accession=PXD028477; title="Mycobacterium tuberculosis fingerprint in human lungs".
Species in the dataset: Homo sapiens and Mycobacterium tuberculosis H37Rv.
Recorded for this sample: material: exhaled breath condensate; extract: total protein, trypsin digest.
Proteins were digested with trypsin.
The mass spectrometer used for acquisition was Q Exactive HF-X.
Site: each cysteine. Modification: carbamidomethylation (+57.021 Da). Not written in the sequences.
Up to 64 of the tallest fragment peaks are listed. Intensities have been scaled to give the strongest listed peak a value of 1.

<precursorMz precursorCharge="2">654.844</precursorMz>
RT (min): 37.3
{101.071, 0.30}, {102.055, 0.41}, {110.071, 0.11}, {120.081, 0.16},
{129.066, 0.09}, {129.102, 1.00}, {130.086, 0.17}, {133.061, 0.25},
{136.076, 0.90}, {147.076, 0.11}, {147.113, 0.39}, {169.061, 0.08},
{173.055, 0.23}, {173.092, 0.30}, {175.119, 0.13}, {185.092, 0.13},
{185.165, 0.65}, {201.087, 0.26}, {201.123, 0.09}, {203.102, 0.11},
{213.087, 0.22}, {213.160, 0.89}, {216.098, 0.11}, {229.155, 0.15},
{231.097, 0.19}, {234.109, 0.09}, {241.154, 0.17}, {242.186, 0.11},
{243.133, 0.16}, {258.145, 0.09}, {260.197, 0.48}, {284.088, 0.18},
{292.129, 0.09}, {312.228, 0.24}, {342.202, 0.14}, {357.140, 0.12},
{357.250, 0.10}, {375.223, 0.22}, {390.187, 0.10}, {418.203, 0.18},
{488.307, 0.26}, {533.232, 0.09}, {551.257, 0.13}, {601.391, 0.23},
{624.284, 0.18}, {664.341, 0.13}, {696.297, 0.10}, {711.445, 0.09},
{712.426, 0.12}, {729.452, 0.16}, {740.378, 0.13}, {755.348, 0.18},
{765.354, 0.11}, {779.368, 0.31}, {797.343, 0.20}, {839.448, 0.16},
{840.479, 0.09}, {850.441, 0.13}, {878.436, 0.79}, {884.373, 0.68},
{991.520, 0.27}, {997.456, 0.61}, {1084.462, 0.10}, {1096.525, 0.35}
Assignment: VLVLSTYDNER [high, 99%]
Modifications: none
Elemental formula: C57H93N15O20
Theoretical neutral mass: 1307.6721 Da
Cleavages seen: 8 of 10
Protein: Putative NAD(P)H nitroreductase acg (acg, P9WIZ9)
Protein's organism: Mycobacterium tuberculosis
Measured neutral mass: 1307.673 Da
Order taken from the database: V1-L2, N9-E10
Labelled peaks:
m/z 102.055: Imm-E
m/z 136.076: Imm-Y
m/z 175.119: y1
m/z 185.165: a2
m/z 213.160: b2
m/z 312.228: b3
m/z 418.203: y3
m/z 533.232: y4
m/z 696.297: y5
m/z 797.343: y6
m/z 884.373: y7
m/z 997.456: y8
m/z 1096.525: y9